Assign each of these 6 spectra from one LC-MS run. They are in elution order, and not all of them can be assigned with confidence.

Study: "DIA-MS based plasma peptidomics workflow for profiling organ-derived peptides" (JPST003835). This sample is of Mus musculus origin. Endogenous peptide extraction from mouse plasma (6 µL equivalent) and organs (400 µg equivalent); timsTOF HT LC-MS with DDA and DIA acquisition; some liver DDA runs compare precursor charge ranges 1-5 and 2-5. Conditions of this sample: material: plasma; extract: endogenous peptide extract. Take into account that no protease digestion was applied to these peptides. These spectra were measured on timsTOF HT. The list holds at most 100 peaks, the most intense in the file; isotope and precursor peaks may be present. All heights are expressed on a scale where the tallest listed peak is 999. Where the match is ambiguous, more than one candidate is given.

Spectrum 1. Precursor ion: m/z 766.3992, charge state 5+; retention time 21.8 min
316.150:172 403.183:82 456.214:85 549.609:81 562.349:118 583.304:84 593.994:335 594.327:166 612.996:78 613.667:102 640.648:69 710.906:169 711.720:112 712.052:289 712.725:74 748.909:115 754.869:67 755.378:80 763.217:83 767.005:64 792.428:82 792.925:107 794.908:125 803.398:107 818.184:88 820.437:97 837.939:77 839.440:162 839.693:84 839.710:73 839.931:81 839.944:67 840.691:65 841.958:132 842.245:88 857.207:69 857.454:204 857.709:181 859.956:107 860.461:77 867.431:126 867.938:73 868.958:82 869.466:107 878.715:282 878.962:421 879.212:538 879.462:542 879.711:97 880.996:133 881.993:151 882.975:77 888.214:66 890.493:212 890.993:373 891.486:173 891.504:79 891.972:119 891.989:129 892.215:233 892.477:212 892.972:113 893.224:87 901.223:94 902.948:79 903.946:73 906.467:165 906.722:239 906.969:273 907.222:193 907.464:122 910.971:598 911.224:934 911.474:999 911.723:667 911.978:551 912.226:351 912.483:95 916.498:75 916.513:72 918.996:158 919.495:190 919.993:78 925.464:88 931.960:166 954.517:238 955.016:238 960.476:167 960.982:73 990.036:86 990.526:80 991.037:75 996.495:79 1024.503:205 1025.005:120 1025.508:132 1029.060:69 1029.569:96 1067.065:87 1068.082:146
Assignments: none
Call: not identified

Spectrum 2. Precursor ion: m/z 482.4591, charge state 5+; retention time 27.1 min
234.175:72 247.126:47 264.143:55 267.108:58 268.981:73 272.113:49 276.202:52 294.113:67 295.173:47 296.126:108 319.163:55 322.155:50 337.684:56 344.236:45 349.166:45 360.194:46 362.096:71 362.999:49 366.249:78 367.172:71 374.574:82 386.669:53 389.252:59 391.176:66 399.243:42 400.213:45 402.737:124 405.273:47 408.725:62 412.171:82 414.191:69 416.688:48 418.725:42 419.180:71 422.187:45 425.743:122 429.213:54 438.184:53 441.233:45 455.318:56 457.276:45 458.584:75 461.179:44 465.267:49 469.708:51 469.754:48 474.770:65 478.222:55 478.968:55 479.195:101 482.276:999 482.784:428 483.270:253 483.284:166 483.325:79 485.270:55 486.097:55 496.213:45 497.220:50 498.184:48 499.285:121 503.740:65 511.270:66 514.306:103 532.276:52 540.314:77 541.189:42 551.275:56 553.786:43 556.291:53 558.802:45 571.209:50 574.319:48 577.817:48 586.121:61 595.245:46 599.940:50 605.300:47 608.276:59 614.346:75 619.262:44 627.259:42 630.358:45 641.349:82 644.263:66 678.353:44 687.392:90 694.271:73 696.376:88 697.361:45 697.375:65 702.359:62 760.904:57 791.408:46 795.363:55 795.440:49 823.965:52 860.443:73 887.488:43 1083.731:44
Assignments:
| m/z | ion |
|---|---|
| 696.376 | y6 |
| 795.440 | y7 +V |
| 540.314 | y10^2 +VGK |
| 678.353 | y6-H2O |
| 478.222 | b8-NH3^2 |
| 697.375 | y6 M+1 |
Call: IFEEHTQSPIFVGKVVDPTHK
Probability: 0.90
Other contenders: nothing close
Modified residues: none
Elemental formula: C111H170N28O32
Mass error: +2.3 ppm
Stretches of unproven order: I1-F11, V12-K14, V16-K21

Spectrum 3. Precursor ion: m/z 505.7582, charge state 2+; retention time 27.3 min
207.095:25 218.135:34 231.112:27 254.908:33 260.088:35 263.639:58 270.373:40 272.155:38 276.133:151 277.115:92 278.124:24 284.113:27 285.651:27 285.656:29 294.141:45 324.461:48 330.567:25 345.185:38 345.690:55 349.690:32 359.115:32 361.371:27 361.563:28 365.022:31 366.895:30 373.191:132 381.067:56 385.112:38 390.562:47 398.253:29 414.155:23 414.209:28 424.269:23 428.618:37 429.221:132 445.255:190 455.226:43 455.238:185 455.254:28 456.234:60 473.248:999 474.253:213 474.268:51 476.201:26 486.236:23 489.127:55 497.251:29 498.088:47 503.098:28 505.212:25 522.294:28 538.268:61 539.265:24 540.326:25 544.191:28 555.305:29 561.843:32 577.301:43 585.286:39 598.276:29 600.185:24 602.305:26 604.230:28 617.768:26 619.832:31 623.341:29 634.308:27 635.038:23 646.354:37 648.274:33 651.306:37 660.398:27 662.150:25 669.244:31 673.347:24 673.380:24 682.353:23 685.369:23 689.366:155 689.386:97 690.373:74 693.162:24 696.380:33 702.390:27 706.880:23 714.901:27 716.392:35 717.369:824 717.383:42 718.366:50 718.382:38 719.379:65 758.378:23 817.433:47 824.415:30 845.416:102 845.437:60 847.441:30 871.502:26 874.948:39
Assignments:
| m/z | ion |
|---|---|
| 294.141 | y2 +QF |
| 538.268 | y4 +PF |
| 473.248 | b5 |
| 285.656 | b6^2 +P |
| 717.369 | b7 +F |
| 845.416 | b8 +Q |
| 276.133 | y2-H2O |
| 277.115 | y2-NH3 |
| 455.238 | b5-H2O |
| 414.209 | b8-H2O^2 |
| 445.255 | a5 |
| 817.433 | a8 |
| 497.251 | prec-NH3^2 |
| 474.253 | b5 M+1 |
| 718.366 | b7 M+1 |
Call: RGASTPFQF
Probability: 0.70
Other contenders: nothing close

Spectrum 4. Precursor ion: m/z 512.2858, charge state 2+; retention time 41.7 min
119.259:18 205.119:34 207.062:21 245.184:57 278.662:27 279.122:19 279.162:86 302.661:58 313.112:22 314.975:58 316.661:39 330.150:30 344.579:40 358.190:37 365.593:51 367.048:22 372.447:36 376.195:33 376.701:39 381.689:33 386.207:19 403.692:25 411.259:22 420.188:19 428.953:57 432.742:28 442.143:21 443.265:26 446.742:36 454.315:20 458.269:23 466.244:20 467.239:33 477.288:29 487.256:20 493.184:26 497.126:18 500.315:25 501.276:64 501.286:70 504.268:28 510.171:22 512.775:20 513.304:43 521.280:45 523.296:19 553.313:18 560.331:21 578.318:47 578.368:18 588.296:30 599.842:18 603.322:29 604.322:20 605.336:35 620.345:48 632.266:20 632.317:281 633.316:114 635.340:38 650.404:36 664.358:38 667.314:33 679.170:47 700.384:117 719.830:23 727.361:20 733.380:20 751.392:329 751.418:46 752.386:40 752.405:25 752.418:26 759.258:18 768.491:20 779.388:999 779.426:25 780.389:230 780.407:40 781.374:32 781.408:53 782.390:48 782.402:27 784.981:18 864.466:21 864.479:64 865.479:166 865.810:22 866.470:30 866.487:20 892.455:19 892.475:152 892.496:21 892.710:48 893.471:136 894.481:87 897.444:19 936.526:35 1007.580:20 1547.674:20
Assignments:
| m/z | ion |
|---|---|
| 245.184 | y2 +LL |
| 523.296 | y4 +MF |
| 936.526 | y8 |
| 501.276 | b5 |
| 632.317 | b6 +M |
| 316.661 | b6^2 |
| 779.388 | b7 +F |
| 892.475 | b8 +L |
| 446.742 | b8^2 |
| 381.689 | b7-NH3^2 |
| 604.322 | a6 |
| 751.392 | a7 |
| 864.479 | a8 |
| 633.316 | b6 M+1 |
| 780.389 | b7 M+1 |
| 893.471 | b8 M+1 |
| 894.481 | b8 M+2 |
Call: SGSRIMFLL
Probability: 0.85
Other contenders: nothing close
Modified residues: none
Elemental formula: C46H78N12O12S
Mass error: -1.2 ppm
Stretches of unproven order: G2-I5

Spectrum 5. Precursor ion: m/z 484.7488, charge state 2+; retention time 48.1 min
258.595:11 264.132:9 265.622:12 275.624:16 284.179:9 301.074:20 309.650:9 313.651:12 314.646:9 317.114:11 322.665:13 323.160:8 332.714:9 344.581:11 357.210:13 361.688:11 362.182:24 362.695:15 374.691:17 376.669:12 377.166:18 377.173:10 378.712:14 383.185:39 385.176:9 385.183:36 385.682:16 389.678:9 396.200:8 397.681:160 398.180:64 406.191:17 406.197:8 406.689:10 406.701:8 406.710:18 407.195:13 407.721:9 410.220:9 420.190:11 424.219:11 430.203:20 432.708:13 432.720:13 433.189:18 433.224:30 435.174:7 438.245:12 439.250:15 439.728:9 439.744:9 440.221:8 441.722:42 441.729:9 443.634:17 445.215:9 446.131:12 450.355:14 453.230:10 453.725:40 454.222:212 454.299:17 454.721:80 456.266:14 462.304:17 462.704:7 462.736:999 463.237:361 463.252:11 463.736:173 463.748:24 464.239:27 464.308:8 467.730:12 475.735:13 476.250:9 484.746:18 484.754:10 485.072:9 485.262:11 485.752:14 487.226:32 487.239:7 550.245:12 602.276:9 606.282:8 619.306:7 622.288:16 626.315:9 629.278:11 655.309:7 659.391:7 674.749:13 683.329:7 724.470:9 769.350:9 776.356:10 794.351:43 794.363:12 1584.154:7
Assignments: none
Call: no confident match

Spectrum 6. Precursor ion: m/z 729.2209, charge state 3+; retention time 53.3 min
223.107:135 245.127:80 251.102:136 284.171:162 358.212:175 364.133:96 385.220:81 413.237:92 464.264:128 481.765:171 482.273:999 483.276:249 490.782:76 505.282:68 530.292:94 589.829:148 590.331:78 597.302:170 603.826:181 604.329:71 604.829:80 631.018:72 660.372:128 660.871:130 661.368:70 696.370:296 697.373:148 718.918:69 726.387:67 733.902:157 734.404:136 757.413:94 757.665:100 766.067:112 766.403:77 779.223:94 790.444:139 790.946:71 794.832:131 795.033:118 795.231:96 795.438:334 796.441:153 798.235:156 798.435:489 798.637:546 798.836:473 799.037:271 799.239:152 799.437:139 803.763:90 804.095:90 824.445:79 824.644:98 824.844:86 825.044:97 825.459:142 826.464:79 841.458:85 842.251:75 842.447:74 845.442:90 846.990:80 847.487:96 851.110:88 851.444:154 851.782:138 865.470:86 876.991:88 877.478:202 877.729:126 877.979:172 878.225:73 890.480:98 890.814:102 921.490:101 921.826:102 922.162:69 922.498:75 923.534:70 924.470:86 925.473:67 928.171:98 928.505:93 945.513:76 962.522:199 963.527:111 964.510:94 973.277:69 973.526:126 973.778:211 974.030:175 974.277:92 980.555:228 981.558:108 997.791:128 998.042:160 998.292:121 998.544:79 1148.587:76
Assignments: none
Call: unassigned